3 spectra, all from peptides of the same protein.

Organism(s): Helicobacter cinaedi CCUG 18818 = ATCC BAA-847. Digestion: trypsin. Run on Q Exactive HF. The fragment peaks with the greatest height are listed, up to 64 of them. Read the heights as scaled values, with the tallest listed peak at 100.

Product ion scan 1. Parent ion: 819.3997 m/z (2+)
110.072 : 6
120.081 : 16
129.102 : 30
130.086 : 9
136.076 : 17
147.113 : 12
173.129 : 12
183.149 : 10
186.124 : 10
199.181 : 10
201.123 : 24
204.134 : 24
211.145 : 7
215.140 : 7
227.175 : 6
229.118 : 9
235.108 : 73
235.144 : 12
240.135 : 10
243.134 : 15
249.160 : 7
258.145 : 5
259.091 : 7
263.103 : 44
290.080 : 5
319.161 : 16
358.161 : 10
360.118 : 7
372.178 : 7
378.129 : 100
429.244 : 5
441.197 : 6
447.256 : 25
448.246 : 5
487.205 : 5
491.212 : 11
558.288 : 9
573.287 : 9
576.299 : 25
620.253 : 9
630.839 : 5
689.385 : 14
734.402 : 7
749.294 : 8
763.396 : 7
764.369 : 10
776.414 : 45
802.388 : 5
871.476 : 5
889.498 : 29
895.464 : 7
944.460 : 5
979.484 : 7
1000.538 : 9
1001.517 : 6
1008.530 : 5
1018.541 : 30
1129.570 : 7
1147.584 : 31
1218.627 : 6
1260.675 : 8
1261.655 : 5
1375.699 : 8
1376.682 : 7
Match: DFDLEELSIEKDGK [confident]
Fragment ions: immonium F at 120.081 | y1-H2O at 129.102 | y1-NH3 at 130.086 | y1 at 147.113 | internal-LS-CO at 173.129 | y2-H2O at 186.124 | internal-LS at 201.123 | y2 at 204.134 | internal-LE-CO at 215.140 | internal-DL at 229.118 | a2 at 235.108 | internal-EK-H2O at 240.135 | internal-LE at 243.134 | internal-EK at 258.145 | internal-EE at 259.091 | b2 at 263.103 | y3 at 319.161 | internal-DLE at 358.161 | b3-H2O at 360.118 | internal-LEE at 372.178 | b3 at 378.129 | y4-H2O at 429.244 | y4 at 447.256 | internal-DLEE at 487.205 | b4 at 491.212 | y5-H2O at 558.288 | y5 at 576.299 | b5 at 620.253 | y11^2 at 630.839 | y6 at 689.385 | b6 at 749.294 | y7 at 776.414 | y8 at 889.498 | y9-H2O at 1000.538 | y9-NH3 at 1001.517 | y9 at 1018.541 | y10-H2O at 1129.570 | y10 at 1147.584 | y11 at 1260.675 | y12 at 1375.699

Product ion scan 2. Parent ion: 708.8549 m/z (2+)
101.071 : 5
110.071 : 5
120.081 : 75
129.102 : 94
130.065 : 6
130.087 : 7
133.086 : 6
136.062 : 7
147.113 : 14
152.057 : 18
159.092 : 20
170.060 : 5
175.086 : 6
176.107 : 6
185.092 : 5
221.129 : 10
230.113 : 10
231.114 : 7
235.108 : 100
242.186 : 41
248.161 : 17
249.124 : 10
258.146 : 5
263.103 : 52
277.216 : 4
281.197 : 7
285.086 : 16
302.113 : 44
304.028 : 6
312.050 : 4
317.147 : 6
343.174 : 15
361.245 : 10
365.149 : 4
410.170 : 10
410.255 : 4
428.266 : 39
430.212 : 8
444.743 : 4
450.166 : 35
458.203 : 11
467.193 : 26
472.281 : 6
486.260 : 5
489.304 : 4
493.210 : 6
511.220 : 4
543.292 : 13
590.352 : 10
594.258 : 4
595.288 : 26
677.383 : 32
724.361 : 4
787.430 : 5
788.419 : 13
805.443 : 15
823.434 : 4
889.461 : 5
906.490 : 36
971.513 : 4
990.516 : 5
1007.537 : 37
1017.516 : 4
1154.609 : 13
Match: DFFTTQSTQLTK [confident]
Fragment ions: immonium Q at 101.071 | immonium F at 120.081 | y1-H2O at 129.102 | y1-NH3 at 130.087 | y1 at 147.113 | internal-FT-CO at 221.129 | internal-TQ at 230.113 | internal-FT-H2O at 231.114 | a2 at 235.108 | y2 at 248.161 | internal-FT at 249.124 | b2 at 263.103 | internal-TQS at 317.147 | y3 at 361.245 | b3 at 410.170 | y8-H2O^2 at 444.743 | y4-NH3 at 472.281 | y4 at 489.304 | b4-H2O at 493.210 | b4 at 511.220 | y5 at 590.352 | b5-H2O at 594.258 | y6 at 677.383 | y7-H2O at 787.430 | y7-NH3 at 788.419 | y7 at 805.443 | y8-NH3 at 889.461 | y8 at 906.490 | y9-NH3 at 990.516 | y9 at 1007.537 | y10 at 1154.609

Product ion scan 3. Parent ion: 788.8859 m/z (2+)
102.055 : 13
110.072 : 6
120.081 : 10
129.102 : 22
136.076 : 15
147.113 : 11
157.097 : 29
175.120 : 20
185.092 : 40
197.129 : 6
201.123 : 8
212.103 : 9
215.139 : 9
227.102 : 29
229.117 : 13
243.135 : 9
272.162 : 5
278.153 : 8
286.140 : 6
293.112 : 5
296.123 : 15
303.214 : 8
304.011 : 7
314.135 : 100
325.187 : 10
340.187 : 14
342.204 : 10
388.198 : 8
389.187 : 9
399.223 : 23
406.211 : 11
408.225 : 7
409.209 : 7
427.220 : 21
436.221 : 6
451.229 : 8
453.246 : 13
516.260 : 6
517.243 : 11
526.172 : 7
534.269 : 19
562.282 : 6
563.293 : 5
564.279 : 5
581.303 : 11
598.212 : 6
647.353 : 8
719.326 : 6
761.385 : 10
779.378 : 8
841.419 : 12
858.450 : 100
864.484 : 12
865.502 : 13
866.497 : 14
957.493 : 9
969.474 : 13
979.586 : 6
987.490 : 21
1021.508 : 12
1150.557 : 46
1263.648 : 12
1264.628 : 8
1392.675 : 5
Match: SPEIYEPNIQQMK [confident]
Fragment ions: immonium E at 102.055 | y1-H2O at 129.102 | immonium Y at 136.076 | y1 at 147.113 | a2 at 157.097 | b2 at 185.092 | internal-PN at 212.103 | internal-EI-CO at 215.139 | internal-PE at 227.102 | internal-EI at 243.135 | y2 at 278.153 | a3 at 286.140 | internal-YE at 293.112 | b3-H2O at 296.123 | b3 at 314.135 | internal-PNI at 325.187 | internal-PEI at 340.187 | y3-H2O at 388.198 | y3-NH3 at 389.187 | a4 at 399.223 | y3 at 406.211 | b4-H2O at 409.209 | b4 at 427.220 | internal-PNIQ at 453.246 | y4-H2O at 516.260 | y4-NH3 at 517.243 | y4 at 534.269 | internal-PNIQQ at 581.303 | y5 at 647.353 | b6 at 719.326 | y7-NH3 at 841.419 | y7 at 858.450 | y8-H2O at 969.474 | y8 at 987.490 | y9 at 1150.557 | y10 at 1263.648 | y11 at 1392.675

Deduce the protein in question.
ABC transporter, substrate-binding protein (HCBAA847_0973, A0AAI8MMF7).

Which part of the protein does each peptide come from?
SPEIYEPNIQQMK (52-64), DFFTTQSTQLTK (157-168), DFDLEELSIEKDGK (202-215).

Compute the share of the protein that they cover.
Coverage = 39/305 residues = 13%.